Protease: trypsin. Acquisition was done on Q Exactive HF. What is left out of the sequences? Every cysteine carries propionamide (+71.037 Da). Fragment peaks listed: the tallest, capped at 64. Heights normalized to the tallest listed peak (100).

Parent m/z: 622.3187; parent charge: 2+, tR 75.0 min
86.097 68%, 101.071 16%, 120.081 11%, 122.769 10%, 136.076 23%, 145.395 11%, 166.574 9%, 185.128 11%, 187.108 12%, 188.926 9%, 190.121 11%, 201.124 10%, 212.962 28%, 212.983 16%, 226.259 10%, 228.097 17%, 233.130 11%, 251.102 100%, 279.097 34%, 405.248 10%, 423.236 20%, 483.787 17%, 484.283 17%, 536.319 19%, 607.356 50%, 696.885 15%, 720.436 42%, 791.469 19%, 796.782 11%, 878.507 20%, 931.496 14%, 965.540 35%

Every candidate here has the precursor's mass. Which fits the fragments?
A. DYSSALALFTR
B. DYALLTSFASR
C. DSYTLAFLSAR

DYSSALALFTR, labeled A.

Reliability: high
Peak assignments: 86.097 imm(L/I); 120.081 imm(F); 136.076 imm(Y); 185.128 int. AL; 251.102 a2+; 279.097 b2+; 423.236 y3+; 536.319 y4+; 607.356 y5+; 720.436 y6+; 791.469 y7+; 878.507 y8+; 965.540 y9+